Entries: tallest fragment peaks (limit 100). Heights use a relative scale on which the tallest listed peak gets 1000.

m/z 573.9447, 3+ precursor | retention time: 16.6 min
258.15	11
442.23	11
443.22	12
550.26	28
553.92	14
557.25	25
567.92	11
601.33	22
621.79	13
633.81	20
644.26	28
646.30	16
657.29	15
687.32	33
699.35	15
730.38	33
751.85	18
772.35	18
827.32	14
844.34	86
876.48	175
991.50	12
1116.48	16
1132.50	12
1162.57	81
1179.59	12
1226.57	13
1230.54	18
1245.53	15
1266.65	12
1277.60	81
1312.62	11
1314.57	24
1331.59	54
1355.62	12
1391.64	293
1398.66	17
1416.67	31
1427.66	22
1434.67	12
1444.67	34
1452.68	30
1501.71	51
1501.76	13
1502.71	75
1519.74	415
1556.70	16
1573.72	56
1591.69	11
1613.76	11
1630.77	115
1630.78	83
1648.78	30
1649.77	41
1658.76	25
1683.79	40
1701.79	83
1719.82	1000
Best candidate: AEKNDGNDTRETIEK
Reliability: almost certain, 99%
Mods: none | Elemental formula: C68H114N22O30 | Bond coverage: 11 of 14 | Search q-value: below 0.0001 | Measured neutral mass: 1718.812 Da | Order taken from the database: G6-N7, T9-E11
Interpreted peaks:
* 876.48 = y7
* 991.50 = y8
* 1162.57 = y10
* 1277.60 = y11
* 1391.64 = y12
* 1519.74 = y13
* 1648.78 = y14
* 550.26 = y14³⁺
* 844.34 = b8
* 1230.54 = b11
* 1331.59 = b12
* 1444.67 = b13
* 1573.72 = b14
* 258.15 = y2-H2O
* 687.32 = y12-H2O²⁺
* 1501.71 = y13-H2O
* 1502.71 = y13-NH3
* 751.85 = y13-NH3²⁺
* 1630.77 = y14-H2O
* 827.32 = b8-NH3
* 1314.57 = b12-NH3
* 657.29 = b12-H2O²⁺
* 1556.70 = b14-NH3
* 1416.67 = a13
* 1719.82 = prec
* 1649.77 = y14 M+1

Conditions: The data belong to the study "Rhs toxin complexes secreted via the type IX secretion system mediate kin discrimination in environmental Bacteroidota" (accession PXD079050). Taxon: Chryseobacterium nematophagum. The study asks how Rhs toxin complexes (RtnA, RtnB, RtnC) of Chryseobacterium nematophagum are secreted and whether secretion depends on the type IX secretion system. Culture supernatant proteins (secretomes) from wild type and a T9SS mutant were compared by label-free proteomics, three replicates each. Cleavage enzyme: trypsin. Instrument: timsTOF HT.